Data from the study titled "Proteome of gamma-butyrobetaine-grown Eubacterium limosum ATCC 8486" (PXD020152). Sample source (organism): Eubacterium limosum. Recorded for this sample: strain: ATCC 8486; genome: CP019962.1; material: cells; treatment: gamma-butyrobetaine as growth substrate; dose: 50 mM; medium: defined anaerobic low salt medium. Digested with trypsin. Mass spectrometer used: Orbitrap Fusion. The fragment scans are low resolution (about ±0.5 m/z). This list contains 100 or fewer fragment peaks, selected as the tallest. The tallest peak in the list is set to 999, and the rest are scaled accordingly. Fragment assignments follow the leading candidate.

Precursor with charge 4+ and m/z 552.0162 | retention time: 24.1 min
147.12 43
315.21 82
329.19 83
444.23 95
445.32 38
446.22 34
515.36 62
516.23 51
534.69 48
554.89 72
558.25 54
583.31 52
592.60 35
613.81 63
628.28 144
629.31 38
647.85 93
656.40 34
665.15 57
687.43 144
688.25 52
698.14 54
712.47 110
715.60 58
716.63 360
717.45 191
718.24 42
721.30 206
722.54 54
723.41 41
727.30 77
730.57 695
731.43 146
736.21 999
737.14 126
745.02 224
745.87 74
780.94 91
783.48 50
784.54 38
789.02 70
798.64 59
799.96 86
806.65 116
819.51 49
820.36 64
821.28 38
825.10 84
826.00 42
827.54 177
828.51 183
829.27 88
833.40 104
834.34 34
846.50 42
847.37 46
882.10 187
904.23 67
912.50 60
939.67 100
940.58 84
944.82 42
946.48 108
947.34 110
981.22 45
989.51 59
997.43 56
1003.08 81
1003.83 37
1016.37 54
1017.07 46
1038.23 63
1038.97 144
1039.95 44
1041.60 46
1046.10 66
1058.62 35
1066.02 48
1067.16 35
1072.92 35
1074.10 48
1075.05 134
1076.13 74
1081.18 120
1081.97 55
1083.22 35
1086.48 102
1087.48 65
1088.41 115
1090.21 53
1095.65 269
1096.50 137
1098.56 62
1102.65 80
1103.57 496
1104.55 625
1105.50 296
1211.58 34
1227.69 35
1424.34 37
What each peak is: 147.12 = y1; 554.89 = y9²⁺; 583.31 = y10²⁺; 647.85 = y11²⁺; 712.47 = y12²⁺; 780.94 = y13²⁺; 947.34 = y16²⁺; 736.21 = b13²⁺
First choice: VIVSVM[+15.9949]HEEGKMDC[+57.0215]NEIAK
Confidence: probable
Close rivals: none close
Elemental formula: C91H153N25O32S3 | Calculated mass: 2204.0276 Da | Mass error: +3.7 ppm | Share of listed intensity explained: 15% | Measured neutral mass: 2204.036 Da